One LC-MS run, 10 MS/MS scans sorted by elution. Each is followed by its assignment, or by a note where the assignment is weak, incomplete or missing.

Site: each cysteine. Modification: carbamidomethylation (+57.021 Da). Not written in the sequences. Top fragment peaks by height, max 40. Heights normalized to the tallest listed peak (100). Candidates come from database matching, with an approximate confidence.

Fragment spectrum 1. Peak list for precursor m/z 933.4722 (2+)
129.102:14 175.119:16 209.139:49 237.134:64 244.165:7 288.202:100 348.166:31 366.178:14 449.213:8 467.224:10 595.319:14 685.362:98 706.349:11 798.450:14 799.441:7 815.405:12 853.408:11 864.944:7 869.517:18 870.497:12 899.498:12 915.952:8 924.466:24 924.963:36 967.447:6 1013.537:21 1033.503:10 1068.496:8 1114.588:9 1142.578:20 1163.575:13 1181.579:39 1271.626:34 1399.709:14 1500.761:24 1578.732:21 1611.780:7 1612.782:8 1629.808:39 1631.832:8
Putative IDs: none found
Observed mass: 1864.930 Da

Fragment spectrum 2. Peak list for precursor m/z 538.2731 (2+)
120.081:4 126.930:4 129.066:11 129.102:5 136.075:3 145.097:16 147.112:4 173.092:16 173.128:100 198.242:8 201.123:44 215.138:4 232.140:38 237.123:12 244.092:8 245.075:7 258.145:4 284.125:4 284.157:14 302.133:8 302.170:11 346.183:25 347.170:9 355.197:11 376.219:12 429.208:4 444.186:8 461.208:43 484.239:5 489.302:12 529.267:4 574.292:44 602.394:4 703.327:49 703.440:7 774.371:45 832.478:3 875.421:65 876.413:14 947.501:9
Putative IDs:
* SLTAEINN(+0.98)GR (confidence 90%)
* SLTAEIN(+0.98)NGR (confidence 5%)
The site of the modification is ambiguous.
Modified residues: deamidation on N8 | Precursor error: +1.0 ppm | Observed mass: 1074.532 Da | Stretches of unproven order: S1-L2, G9-R10
Fragment ions (first sequence): 173.13 = a(2) | 875.42 = y(8) | 703.33 = y(6) | 774.37 = y(7) | 574.29 = y(5) | 201.12 = b(2) | 461.21 = y(4) | 232.14 = y(2) | 173.09 = TA internal | 145.10 = TA-CO internal | 284.16 = b(3)-H2O | 302.17 = b(3) | 355.20 = b(4)-H2O | 347.17 = y(3) | 302.13 = TAE internal | 444.19 = y(4)-NH3 | 484.24 = b(5)-H2O | 215.14 = LT internal | 429.21 = y(8)-H2O++ | 284.13 = TAE-H2O internal | 529.27 = precursor-H2O++

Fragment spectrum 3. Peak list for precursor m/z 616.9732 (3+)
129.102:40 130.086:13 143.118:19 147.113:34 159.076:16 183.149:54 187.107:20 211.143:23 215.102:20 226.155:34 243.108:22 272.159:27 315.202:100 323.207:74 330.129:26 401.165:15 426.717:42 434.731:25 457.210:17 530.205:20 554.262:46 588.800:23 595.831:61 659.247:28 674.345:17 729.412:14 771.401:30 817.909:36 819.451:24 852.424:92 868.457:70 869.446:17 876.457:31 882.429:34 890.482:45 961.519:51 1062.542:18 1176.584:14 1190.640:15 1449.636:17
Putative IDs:
* AE(+14.02)DAEEPPKPPPFDPAK (confidence 85%)
* none of these (confidence 15%)
Modified residues: methylation on E2 | Precursor error: +2.0 ppm | Observed mass: 1847.898 Da | Stretches of unproven order: A1-E2, P7-K9, P12-D14, P15-A16
Fragment ions: 315.20 = y(3) | 323.21 = PPK internal | 868.46 = y(8) | 595.83 = y(11)++ | 554.26 = PPPFD internal | 129.10 = y(1)-H2O | 817.91 = y(15)++ | 226.16 = PK internal | 147.11 = y(1) | 771.40 = y(7) | 659.25 = b(6) | 330.13 = b(3) | 434.73 = y(8)++ | 530.21 = b(5) | 215.10 = b(2) | 187.11 = a(2) | 674.35 = y(6) | 457.21 = PPFD internal | 401.17 = b(4) | 1190.64 = y(11) | 130.09 = y(1)-NH3

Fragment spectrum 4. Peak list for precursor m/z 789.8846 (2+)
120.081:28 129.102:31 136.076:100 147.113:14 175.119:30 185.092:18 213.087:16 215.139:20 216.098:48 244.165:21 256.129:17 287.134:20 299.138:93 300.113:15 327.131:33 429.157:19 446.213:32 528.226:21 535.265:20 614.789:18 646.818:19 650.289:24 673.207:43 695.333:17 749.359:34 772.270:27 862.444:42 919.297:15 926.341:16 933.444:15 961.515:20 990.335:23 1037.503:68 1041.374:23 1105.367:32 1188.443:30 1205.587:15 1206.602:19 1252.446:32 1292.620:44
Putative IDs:
* SQAPGTPGAVGDFGW(+3.99)K (confidence 35%)
* none of these (confidence 65%)
Observed mass: 1577.755 Da
Fragment ions: 1037.50 = y(10) | 216.10 = b(2) | 1292.62 = y(13) | 749.36 = b(9)-H2O | 129.10 = y(1)-H2O | 120.08 = imm. F | 287.13 = b(3) | 646.82 = y(13)++ | 256.13 = PGT internal | 147.11 = y(1)

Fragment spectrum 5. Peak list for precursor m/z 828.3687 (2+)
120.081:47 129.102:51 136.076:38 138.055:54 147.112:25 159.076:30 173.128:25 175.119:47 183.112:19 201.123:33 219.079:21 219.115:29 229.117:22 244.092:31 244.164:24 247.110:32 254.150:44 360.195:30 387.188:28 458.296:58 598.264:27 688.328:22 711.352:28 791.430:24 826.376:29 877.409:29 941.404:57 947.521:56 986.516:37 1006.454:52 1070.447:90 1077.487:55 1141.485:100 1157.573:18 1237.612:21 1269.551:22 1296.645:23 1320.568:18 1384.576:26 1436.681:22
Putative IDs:
* ASLDQAEDDIM(+31.99)M(+15.99)LR (confidence 85%)
* none of these (confidence 15%)
Modified residues: dioxidation on M11 and oxidation on M12 | Precursor error: +3.0 ppm | Species: Stylophora pistillata | Observed mass: 1654.723 Da | Stretches of unproven order: A1-S2, M11-L13
Fragment ions: 1141.49 = y(9) | 1070.45 = y(8) | 941.40 = y(7) | 1077.49 = y(9)-CH4SO | 1006.45 = y(8)-CH4SO | 175.12 = y(1) | 254.15 = b(3)-H2O | 159.08 = b(2) | 826.38 = y(6) | 877.41 = y(7)-CH4SO | 711.35 = y(5) | 387.19 = b(4) | 598.26 = y(4) | 1384.58 = y(11) | 244.16 = a(3) | 1269.55 = y(10) | 1320.57 = y(11)-CH4SO

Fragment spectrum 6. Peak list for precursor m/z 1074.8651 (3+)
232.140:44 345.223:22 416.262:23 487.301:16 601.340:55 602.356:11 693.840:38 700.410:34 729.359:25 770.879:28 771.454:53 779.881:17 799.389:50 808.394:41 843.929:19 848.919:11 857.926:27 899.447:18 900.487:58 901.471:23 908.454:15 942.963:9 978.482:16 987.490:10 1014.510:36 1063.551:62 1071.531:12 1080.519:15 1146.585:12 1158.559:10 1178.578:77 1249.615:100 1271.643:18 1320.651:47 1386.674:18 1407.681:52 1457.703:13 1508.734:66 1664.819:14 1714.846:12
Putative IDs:
* AAAEAHHKAIGS(+27.99)IDASGVTSAADYEAVNAAIGR (confidence 30%)
* AAAEAHHKAIGSIDAS(+27.99)GVTSAADYEAVNAAIGR (confidence 30%)
* AAAEAHHK(+27.99)AIGSIDASGVTSAADYEAVNAAIGR (confidence 20%)
* none of these (confidence 20%)
The site of the modification is ambiguous.
Observed mass: 3221.573 Da
Fragment ions (first sequence): 1249.62 = y(12) | 1178.58 = y(11) | 1508.73 = y(15) | 1063.55 = y(10) | 900.49 = y(9) | 601.34 = y(6) | 771.45 = y(8) | 1407.68 = y(14) | 799.39 = b(8)-NH3 | 1320.65 = y(13) | 232.14 = y(2) | 808.39 = b(17)++ | 700.41 = y(7) | 770.88 = b(16)-H2O++ | 857.93 = b(18)++ | 416.26 = y(4) | 345.22 = y(3) | 899.45 = b(19)-H2O++ | 779.88 = b(16)++ | 978.48 = b(21)-H2O++ | 487.30 = y(5) | 1080.52 = b(23)++ | 908.45 = b(19)++ | 1664.82 = y(17) | 1714.85 = b(18) | 848.92 = b(18)-H2O++ | 987.49 = b(21)++ | 942.96 = b(20)-H2O++

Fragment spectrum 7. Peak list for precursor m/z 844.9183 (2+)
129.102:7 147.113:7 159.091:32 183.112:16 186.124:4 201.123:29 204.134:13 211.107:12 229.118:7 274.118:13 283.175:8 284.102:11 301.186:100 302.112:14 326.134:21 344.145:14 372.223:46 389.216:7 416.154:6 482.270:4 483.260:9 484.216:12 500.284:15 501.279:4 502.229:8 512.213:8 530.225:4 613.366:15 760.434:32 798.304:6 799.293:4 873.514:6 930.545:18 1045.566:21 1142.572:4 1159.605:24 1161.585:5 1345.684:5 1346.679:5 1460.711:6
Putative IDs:
* EVDWNN(+0.98)GIFLQAPGK (confidence 98%)
Modified residues: deamidation on N6 | Precursor error: +0.9 ppm | Observed mass: 1687.822 Da | Stretches of unproven order: E1-V2
Fragment ions: 301.19 = y(3) | 372.22 = y(4) | 760.43 = y(7) | 159.09 = imm. W | 201.12 = a(2) | 1159.61 = y(11) | 326.13 = b(3)-H2O | 1045.57 = y(10) | 930.55 = y(9) | 613.37 = y(6) | 500.28 = y(5) | 344.15 = b(3) | 302.11 = DW internal | 204.13 = y(2) | 274.12 = DW-CO internal | 211.11 = b(2)-H2O | 483.26 = y(5)-NH3 | 512.21 = b(4)-H2O | 502.23 = a(4) | 283.18 = y(3)-H2O | 389.22 = FLQ internal | 147.11 = y(1) | 229.12 = b(2) | 129.10 = y(1)-H2O | 873.51 = y(8) | 416.15 = DWN internal | 798.30 = b(7)-H2O | 1460.71 = y(13) | 1346.68 = y(12) isotope | 1345.68 = y(12) | 799.29 = b(7)-NH3 | 1142.57 = y(11)-NH3 | 530.23 = b(4) | 186.12 = y(2)-H2O

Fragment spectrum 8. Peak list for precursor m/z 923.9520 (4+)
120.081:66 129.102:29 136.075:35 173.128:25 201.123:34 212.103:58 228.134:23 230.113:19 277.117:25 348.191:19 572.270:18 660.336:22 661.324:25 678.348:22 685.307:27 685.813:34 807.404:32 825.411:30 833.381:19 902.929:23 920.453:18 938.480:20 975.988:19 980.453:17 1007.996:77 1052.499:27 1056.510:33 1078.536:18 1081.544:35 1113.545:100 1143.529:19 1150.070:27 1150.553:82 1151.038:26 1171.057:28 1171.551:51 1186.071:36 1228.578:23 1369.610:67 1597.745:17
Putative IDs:
* QTYTLAFIEGNLDPNPITFKEQDGM(+15.99)DFAATTVK selected as M+1 (confidence 85%)
* QTYTLAFIEGN(+0.98)LDPNPITFKEQDGM(+15.99)DFAATTVK (confidence 5%)
The extra dalton could be deamidation or an isotope peak.
Modified residues: oxidation on M25 | Observed mass: 3691.779 Da (M+1 peak) | Stretches of unproven order: Q1-T2, Y3-A6, I8-L12, P14-N15, P16-I17, T18-Q22, G24-K33
Fragment ions (first sequence): 1113.55 = y(20)++ | 1008.00 = y(18)++ | 120.08 = imm. F | 212.10 = b(2)-H2O | 1171.55 = y(11) | 1081.54 = y(20)-CH4SO++ | 136.08 = imm. Y | 201.12 = TV internal | 1056.51 = y(10) | 807.40 = b(7)-H2O | 825.41 = b(7) | 129.10 = y(1)-H2O | 1171.06 = y(21)++ | 661.32 = b(6)-NH3 | 173.13 = TV-CO internal | 228.13 = NL internal | 902.93 = y(16)++ | 678.35 = b(6) | 660.34 = b(6)-H2O | 230.11 = b(2)

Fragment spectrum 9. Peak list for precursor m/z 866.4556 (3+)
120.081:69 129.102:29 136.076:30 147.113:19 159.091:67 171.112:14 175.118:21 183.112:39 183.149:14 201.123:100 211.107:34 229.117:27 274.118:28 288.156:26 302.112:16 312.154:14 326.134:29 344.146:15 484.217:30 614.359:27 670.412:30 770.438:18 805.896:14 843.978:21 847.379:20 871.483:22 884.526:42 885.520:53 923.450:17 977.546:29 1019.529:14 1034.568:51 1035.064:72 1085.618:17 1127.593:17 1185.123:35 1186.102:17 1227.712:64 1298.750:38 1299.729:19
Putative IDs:
* EVDWNN(-17.03)GIFLQAPGKFQPLEALK (confidence 35%)
* none of these (confidence 65%)
Observed mass: 2596.345 Da
Fragment ions: 201.12 = a(2) | 1035.06 = y(19)++ isotope | 120.08 = imm. F | 159.09 = imm. W | 1227.71 = y(11) | 1034.57 = y(19)++ | 1298.75 = y(12) | 1185.12 = y(21)++ | 211.11 = b(2)-H2O | 670.41 = y(6) | 977.55 = y(18)++ | 326.13 = b(3)-H2O | 129.10 = y(1)-H2O | 274.12 = DW-CO internal | 229.12 = b(2) | 614.36 = y(11)++ | 843.98 = y(15)++ | 147.11 = y(1) | 1127.59 = y(20)++ | 302.11 = DW internal | 344.15 = b(3) | 171.11 = GI internal

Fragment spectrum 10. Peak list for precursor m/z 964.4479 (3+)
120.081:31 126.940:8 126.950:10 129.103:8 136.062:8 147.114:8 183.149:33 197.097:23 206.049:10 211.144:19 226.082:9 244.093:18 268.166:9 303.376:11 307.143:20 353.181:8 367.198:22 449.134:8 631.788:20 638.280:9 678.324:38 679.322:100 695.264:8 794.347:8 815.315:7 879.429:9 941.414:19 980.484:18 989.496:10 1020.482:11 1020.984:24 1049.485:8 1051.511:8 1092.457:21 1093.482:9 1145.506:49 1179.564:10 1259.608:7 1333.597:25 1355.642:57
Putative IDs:
* GGGSSSFDPATQIGAMAPLGFFDPAGFCK selected as M+1 (confidence 90%)
Modified residues: only the fixed ones | Observed mass: 2890.322 Da (M+1 peak) | Stretches of unproven order: G1-D8, P9-Q12, I13-A15, M16-A17, P18-L19, G20-F21, P24-F27
Fragment ions: 679.32 = y(6) | 1355.64 = y(12) | 1145.51 = y(10) | 678.32 = y(12)++ | 183.15 = PL-CO internal | 120.08 = imm. F | 1333.60 = b(15) | 1092.46 = b(12) | 307.14 = y(2) | 211.14 = PL internal | 941.41 = y(8) | 268.17 = PLG internal | 794.35 = y(7) | 129.10 = y(1)-H2O | 695.26 = b(8) | 147.11 = y(1)

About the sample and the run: Digestion was done with trypsin. The peptide ions were fragmented by HCD.